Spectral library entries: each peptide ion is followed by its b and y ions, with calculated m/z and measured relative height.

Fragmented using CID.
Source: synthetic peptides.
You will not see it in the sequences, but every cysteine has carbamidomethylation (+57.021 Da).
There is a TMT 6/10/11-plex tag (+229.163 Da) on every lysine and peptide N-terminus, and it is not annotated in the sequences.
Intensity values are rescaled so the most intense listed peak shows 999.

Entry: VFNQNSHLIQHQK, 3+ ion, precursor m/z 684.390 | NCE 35
- 321.20 70 = y3²⁺
- 329.24 50 = b1
- 376.28 450 = y1
- 441.77 100 = y5²⁺
- 476.31 30 = b2
- 498.31 120 = y6²⁺
- 504.33 390 = y2
- 528.77 889 = b7²⁺
- 566.84 50 = y7²⁺
- 585.32 799 = b8²⁺
- 590.35 80 = b3
- 610.36 60 = y8²⁺
- 641.39 999 = y3
- 641.86 380 = b9²⁺
- 667.38 70 = y9²⁺
- 705.89 470 = b10²⁺
- 718.41 70 = b4
- 731.41 10 = y10²⁺
- 769.45 390 = y4
- 774.42 180 = b11²⁺
- 788.43 60 = y11²⁺
- 832.45 100 = b5
- 838.45 260 = b12²⁺
- 861.97 180 = y12²⁺
- 882.54 400 = y5
- 919.48 210 = b6
- 995.62 120 = y6
- 1056.54 110 = b7
- 1169.63 50 = b8
- 1282.71 40 = b9
- 1410.77 30 = b10

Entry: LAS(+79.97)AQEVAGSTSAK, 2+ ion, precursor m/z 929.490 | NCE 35
- 343.25 210 = b1
- 376.28 320 = y1
- 414.29 240 = b2
- 447.31 150 = y2
- 475.28 10 = y8²⁺
- 534.34 150 = y3
- 581.29 60 = b3
- 603.83 30 = y10²⁺
- 635.39 250 = y4
- 639.35 10 = y11²⁺
- 652.33 30 = b4
- 722.42 130 = y5
- 722.85 100 = y12²⁺
- 758.37 80 = y13²⁺
- 779.45 709 = y6
- 780.39 450 = b5
- 850.48 999 = y7
- 909.43 280 = b6
- 949.55 599 = y8
- 1008.50 420 = b7
- 1078.59 370 = y9
- 1079.53 470 = b8
- 1136.56 40 = b9
- 1206.65 240 = y10
- 1277.69 679 = y11
- 1411.67 30 = b12
- 1444.69 90 = y12
- 1482.70 50 = b13
- 1515.73 60 = y13

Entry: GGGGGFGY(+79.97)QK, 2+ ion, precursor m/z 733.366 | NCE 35
- 287.19 240 = b1
- 344.21 260 = b2
- 376.28 959 = y1
- 401.23 310 = b3
- 458.26 410 = b4
- 476.23 80 = y5²⁺
- 504.33 340 = y2
- 515.28 460 = b5
- 533.25 60 = y7²⁺
- 590.27 100 = y9²⁺
- 662.35 999 = b6
- 719.37 330 = b7
- 747.36 150 = y3
- 804.39 589 = y4
- 951.45 450 = y5
- 962.40 310 = b8
- 1008.48 609 = y6
- 1065.50 360 = y7
- 1090.46 719 = b9
- 1122.52 380 = y8
- 1179.54 340 = y9

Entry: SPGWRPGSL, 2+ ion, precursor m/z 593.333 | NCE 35
- 219.13 20 = y2
- 276.16 10 = y3
- 317.20 400 = b1
- 373.21 230 = y4
- 386.71 20 = y7²⁺
- 407.23 629 = b5²⁺
- 435.24 50 = y8²⁺
- 471.28 70 = b3
- 484.27 20 = b7²⁺
- 527.79 240 = b8²⁺
- 529.31 70 = y5
- 657.36 170 = b4
- 715.39 30 = y6
- 772.41 40 = y7
- 813.46 110 = b5
- 869.46 999 = y8

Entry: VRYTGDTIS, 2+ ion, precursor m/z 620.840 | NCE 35
- 329.24 20 = b1
- 375.23 10 = b4²⁺
- 456.72 10 = y8²⁺
- 461.25 999 = b6²⁺
- 485.34 20 = b2
- 511.78 390 = b7²⁺
- 568.32 529 = b8²⁺
- 593.28 20 = y6
- 912.44 50 = y8
- 921.50 30 = b6
- 1022.55 120 = b7

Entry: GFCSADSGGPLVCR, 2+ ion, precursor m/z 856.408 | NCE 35
- 287.19 30 = b1
- 335.15 30 = y2
- 434.26 60 = b2
- 480.73 10 = y9²⁺
- 516.25 10 = y10²⁺
- 547.30 30 = y4
- 559.77 20 = y11²⁺
- 594.29 40 = b3
- 639.78 10 = y12²⁺
- 644.35 50 = y5
- 681.32 80 = b4
- 701.38 50 = y6
- 713.32 20 = y13²⁺
- 752.36 60 = b5
- 758.40 80 = y7
- 845.43 999 = y8
- 867.39 779 = b6
- 954.42 70 = b7
- 960.46 80 = y9
- 1011.44 60 = b8
- 1031.49 90 = y10
- 1068.46 130 = b9
- 1118.53 60 = y11
- 1165.51 20 = b10
- 1278.60 140 = b11
- 1377.67 70 = b12
- 1425.62 10 = y13
- 1537.70 50 = b13

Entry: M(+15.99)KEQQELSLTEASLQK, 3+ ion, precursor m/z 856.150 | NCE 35
- 376.28 608 = y1
- 377.21 130 = b1
- 432.26 130 = b3²⁺
- 496.29 43 = b4²⁺
- 503.29 43 = y7²⁺
- 504.33 565 = y2
- 560.32 87 = b5²⁺
- 603.35 43 = y9²⁺
- 617.42 348 = y3
- 624.84 261 = b6²⁺
- 681.38 348 = b7²⁺
- 704.45 652 = y4
- 724.89 348 = b8²⁺
- 775.49 391 = y5
- 781.44 391 = b9²⁺
- 788.44 43 = y12²⁺
- 831.96 434 = b10²⁺
- 863.51 43 = b3
- 896.48 391 = b11²⁺
- 904.53 304 = y6
- 932.00 999 = b12²⁺
- 975.52 608 = b13²⁺
- 991.56 130 = b4
- 1005.58 434 = y7
- 1032.06 174 = b14²⁺
- 1095.62 87 = y15²⁺
- 1096.09 478 = b15²⁺
- 1118.66 174 = y8
- 1119.62 43 = b5
- 1205.69 478 = y9
- 1318.78 87 = y10

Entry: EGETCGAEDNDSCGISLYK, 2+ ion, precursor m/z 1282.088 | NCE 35
- 359.21 20 = b1
- 376.28 60 = y1
- 416.23 30 = b2
- 539.34 240 = y2
- 545.28 160 = b3
- 646.32 70 = b4
- 652.42 60 = y3
- 739.46 400 = y4
- 806.36 140 = b5
- 852.54 40 = y5
- 863.38 110 = b6
- 879.41 20 = y14²⁺
- 909.56 140 = y6
- 934.41 170 = b7
- 959.43 20 = y15²⁺
- 1009.95 10 = y16²⁺
- 1063.46 300 = b8
- 1069.59 150 = y7
- 1102.99 20 = y18²⁺
- 1156.62 999 = y8
- 1178.48 849 = b9
- 1271.65 20 = y9
- 1292.53 30 = b10
- 1385.69 569 = y10
- 1407.55 819 = b11
- 1494.59 50 = b12
- 1500.72 130 = y11
- 1629.76 70 = y12
- 1654.62 60 = b13
- 1700.80 40 = y13
- 1711.64 60 = b14
- 1757.82 80 = y14
- 1824.72 120 = b15
- 1911.75 30 = b16
- 1917.85 40 = y15

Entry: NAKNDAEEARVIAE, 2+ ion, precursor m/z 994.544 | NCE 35
- 344.21 61 = b1
- 415.25 45 = b2
- 494.26 15 = y9²⁺
- 587.35 91 = y5
- 601.33 61 = b7²⁺
- 658.39 999 = y6
- 665.85 136 = b8²⁺
- 701.37 121 = b9²⁺
- 772.51 227 = b3
- 779.42 515 = b10²⁺
- 787.43 515 = y7
- 822.94 197 = y13²⁺
- 828.96 348 = b11²⁺
- 885.50 666 = b12²⁺
- 886.55 257 = b4
- 916.47 288 = y8
- 921.02 666 = b13²⁺
- 987.51 288 = y9
- 1001.58 848 = b5
- 1072.62 61 = b6
- 1102.54 106 = y10
- 1201.66 288 = b7
- 1216.58 106 = y11
- 1330.70 545 = b8
- 1401.74 61 = b9
- 1573.84 45 = y12
- 1644.88 76 = y13

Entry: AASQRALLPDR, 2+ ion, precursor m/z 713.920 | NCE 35
- 301.21 30 = b1
- 372.24 40 = b2
- 387.20 100 = y3
- 407.74 10 = b6²⁺
- 459.28 10 = b3
- 464.28 30 = b7²⁺
- 500.28 30 = y4
- 520.82 130 = b8²⁺
- 528.30 10 = y9²⁺
- 563.82 30 = y10²⁺
- 569.35 30 = b9²⁺
- 587.34 30 = b4
- 613.37 60 = y5
- 626.86 889 = b10²⁺
- 684.40 809 = y6
- 743.44 60 = b5
- 814.47 30 = b6
- 927.56 50 = b7
- 1040.64 180 = b8
- 1137.69 10 = b9
- 1252.72 999 = b10

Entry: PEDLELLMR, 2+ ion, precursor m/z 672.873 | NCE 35
- 306.16 30 = y2
- 387.73 50 = y6²⁺
- 419.24 20 = y3
- 456.27 160 = b2
- 532.33 410 = y4
- 571.29 999 = b3
- 661.37 40 = y5
- 684.38 70 = b4
- 774.45 949 = y6
- 813.42 490 = b5
- 889.48 180 = y7
- 926.50 280 = b6
- 1018.52 40 = y8
- 1039.59 270 = b7
- 1170.63 190 = b8

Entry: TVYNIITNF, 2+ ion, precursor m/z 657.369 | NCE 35
- 280.13 194 = y2
- 331.22 20 = b1
- 381.18 387 = y3
- 430.29 71 = b2
- 494.26 224 = y4
- 593.35 122 = b3
- 607.34 82 = y5
- 707.39 133 = b4
- 721.39 31 = y6
- 820.48 724 = b5
- 884.45 20 = y7
- 933.56 999 = b6
- 1034.61 428 = b7
- 1148.65 51 = b8

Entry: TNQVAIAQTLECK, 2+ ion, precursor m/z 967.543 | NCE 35
- 331.22 50 = b1
- 376.28 180 = y1
- 445.26 90 = b2
- 504.27 10 = y6²⁺
- 536.31 410 = y2
- 573.32 440 = b3
- 665.35 290 = y3
- 672.39 519 = b4
- 681.39 10 = y10²⁺
- 743.42 729 = b5
- 778.43 220 = y4
- 802.44 20 = y12²⁺
- 856.51 769 = b6
- 879.48 340 = y5
- 927.55 360 = b7
- 1007.54 270 = y6
- 1055.60 210 = b8
- 1078.58 999 = y7
- 1156.65 130 = b9
- 1191.66 450 = y8
- 1262.70 729 = y9
- 1269.74 90 = b10
- 1361.77 260 = y10
- 1398.78 280 = b11
- 1489.82 90 = y11
- 1558.81 90 = b12
- 1603.87 120 = y12